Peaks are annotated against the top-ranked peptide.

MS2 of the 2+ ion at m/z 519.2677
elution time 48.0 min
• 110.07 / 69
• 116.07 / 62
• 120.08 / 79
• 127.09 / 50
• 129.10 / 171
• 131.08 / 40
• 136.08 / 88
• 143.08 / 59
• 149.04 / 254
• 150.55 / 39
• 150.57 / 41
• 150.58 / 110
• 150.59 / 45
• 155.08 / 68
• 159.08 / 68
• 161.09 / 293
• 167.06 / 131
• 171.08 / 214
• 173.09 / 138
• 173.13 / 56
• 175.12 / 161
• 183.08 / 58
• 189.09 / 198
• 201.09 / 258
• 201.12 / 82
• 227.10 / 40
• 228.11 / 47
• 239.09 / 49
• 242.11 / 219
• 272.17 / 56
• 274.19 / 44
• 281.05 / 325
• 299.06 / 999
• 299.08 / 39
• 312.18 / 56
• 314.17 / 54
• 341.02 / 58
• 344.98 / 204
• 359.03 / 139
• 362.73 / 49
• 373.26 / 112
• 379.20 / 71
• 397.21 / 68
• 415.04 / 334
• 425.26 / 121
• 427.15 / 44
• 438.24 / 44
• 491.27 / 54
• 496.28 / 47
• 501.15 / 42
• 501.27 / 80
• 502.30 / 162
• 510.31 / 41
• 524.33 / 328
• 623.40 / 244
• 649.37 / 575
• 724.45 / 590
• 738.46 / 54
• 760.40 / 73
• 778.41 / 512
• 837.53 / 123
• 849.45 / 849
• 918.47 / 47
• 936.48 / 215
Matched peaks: {"imm(F)": 120.08, "a2": 161.09, "b2-H2O": 171.08, "y1": 175.12, "b2": 189.09, "b3-H2O": 242.11, "y2": 274.19, "y3": 373.26, "y4": 502.30, "y5": 649.37, "y6-H2O": 760.40, "y6": 778.41, "y7": 849.45, "y8-H2O": 918.47, "y8": 936.48}
Possible peptides:
#1 TSAEFEVVR (prob. 99%)
Chemical formula: C45H72N12O16
Calculated monoisotopic mass: 1036.5189 Da
Precursor error: +1.9 ppm
Cleavages seen: 8 of 8
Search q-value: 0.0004
Protein: Beta-centractin (ACTR1B, P42025)
Position in protein: 207-215
Neutral mass: 1036.521 Da
Stretches of unproven order: none

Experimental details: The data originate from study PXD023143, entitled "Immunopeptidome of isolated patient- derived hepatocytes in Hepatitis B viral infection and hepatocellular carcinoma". The sample derives from Homo sapiens. No protease was added before measurement. How were the spectra acquired? On Orbitrap Fusion Lumos, using HCD.